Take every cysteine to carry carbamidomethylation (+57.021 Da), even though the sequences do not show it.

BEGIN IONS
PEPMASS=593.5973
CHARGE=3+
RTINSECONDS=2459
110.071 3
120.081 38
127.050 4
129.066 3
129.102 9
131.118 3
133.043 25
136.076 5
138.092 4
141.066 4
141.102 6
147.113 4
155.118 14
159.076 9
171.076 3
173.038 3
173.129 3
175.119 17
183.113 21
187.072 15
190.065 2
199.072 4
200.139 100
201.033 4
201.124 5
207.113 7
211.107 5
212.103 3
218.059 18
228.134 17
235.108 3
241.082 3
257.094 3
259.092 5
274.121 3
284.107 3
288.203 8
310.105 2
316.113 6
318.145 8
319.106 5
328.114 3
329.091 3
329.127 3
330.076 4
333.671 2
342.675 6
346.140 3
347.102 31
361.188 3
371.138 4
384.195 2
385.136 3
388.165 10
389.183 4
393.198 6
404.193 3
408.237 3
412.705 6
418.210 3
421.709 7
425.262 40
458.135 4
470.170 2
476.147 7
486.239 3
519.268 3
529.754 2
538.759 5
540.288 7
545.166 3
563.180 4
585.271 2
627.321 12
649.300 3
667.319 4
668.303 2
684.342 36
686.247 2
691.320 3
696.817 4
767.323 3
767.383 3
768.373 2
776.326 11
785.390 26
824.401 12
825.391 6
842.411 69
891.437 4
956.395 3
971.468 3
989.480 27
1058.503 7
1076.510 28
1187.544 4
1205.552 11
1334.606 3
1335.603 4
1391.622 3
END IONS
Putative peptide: NLCGEESFGTGSDHLR
Chance of being right: 99%
Could also be: none
Mods: only the fixed ones
Molecular formula: C72H111N23O28S
Calculated mass: 1777.7690 Da
Precursor mass error: +0.6 ppm
Matched intensity: 79%
Backbone bonds with an ion: 14 of 15
From protein: Phosphoglucomutase-like protein 5 (PGM5, Q15124)
Residues: 377-392
Species: Homo sapiens
Precursor neutral mass: 1777.770 Da
Peak assignments: 110.071 = imm. H | 120.081 = imm. F | 133.043 = imm. C(cam) | 141.066 = int(GT-18) | 159.076 = int(GT) | 175.119 = y1 | 187.072 = int(GE) | 190.065 = int(CG-28) | 200.139 = a2 | 207.113 = int(SF-28) | 211.107 = b2-17 | 218.059 = int(CG) | 228.134 = b2 | 235.108 = int(SF) | 241.082 = int(EE-18) | 259.092 = int(EE) | 274.121 = int(LC) | 288.203 = y2 | 316.113 = int(GEE) | 329.091 = int(CGE-18) | 333.671 = y6-18^2 | 342.675 = y6^2 | 347.102 = int(CGE) | 371.138 = b3-17 | 384.195 = y7-18^2 | 388.165 = b3 | 393.198 = y7^2 | 408.237 = y3-17 | 412.705 = y8-18^2 | 421.709 = y8^2 | 425.262 = y3 | 476.147 = int(CGEE) | 486.239 = y9-18^2 | 529.754 = y10-18^2 | 538.759 = y10^2 | 540.288 = y4 | 627.321 = y5 | 667.319 = y6-17 | 684.342 = y6 | 686.247 = b6-17 | 767.323 = y14-18^2 | 767.383 = y7-18 | 776.326 = y14^2 | 785.390 = y7 | 824.401 = y8-18 | 825.391 = y8-17 | 842.411 = y8 | 971.468 = y9-18 | 989.480 = y9 | 1058.503 = y10-18 | 1076.510 = y10 | 1187.544 = y11-18 | 1205.552 = y11 | 1334.606 = y12 | 1335.603 = y12 13C | 1391.622 = y13

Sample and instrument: Sample: Homo sapiens. Recorded for this sample: clinical group: histologically normal; time: adult; material: colon; extract: basic reversed-phase peptide fractionation; method: basic reversed-phase fractionation, LTQ Orbitrap Elite; fraction: 23. Method used for fragmentation: HCD.